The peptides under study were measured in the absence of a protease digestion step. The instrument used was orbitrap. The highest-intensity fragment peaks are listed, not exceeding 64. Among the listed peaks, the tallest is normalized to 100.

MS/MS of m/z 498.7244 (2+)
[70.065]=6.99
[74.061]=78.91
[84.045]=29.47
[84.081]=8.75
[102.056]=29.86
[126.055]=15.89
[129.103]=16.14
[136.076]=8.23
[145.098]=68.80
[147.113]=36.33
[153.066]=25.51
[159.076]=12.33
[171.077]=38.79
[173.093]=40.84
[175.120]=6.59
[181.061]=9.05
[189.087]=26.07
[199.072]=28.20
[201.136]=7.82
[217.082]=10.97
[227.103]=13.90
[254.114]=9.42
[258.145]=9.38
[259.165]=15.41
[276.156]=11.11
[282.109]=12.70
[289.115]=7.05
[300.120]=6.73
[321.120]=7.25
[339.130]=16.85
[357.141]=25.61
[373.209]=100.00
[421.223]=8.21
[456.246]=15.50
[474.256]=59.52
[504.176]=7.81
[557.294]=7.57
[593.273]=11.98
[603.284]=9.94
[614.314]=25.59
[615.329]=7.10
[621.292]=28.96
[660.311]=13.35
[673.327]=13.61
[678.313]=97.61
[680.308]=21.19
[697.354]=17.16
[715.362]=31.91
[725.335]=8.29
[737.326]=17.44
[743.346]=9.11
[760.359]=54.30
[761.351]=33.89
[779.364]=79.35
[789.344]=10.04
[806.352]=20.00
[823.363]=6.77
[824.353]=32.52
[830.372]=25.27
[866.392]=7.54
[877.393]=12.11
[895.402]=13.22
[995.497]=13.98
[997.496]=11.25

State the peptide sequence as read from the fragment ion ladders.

Precursor m/z = 498.7244, charge = 2+, neutral mass = 995.434 Da.

The y series goes from the C-terminus, and its starting value is water plus a proton (19.018):
y1 175.120: +156.102 = R
y3 421.223: +246.103 = tentatively M(+15.99) + V, order unknown
y5 593.273: +172.050 = tentatively D + G, order unknown
y6 680.308: +87.035 = S
y7 737.326: +57.018 = G
y8 824.353: +87.027 = S
y9 895.402: +71.049 = A
Delta mass, final y ion to intact peptide (MH+): 101.04 = T

Combined: TASGS[172.050][246.103]R. These steps give only the mass of each gap.

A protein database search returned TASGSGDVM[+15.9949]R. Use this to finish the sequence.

GD accounts for the 172.050 gap (calc. 172.048).
VM[+15.9949] accounts for the 246.103 gap (calc. 246.104).
The peptide's calculated mass is 995.434 Da.

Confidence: 0.99
Ion assignments:
mz,ion
74.061,a1
145.098,a2
173.093,b2
175.120,y1
289.115,internal-SGSG
421.223,y3
593.273,y5
673.327,y7-CH4SO
680.308,y6
737.326,y7
760.359,y8-CH4SO
806.352,y8-H2O
824.353,y8
877.393,y9-H2O
895.402,y9
Probable co-eluting peptide: ESTGM[+15.9949]TPEK (2+, m/z 498.22): y1 147.113, b2 217.082, y2 276.156, y3 373.209, y4 474.256, y5 621.292, y6 678.313, y7 779.364, y8 866.392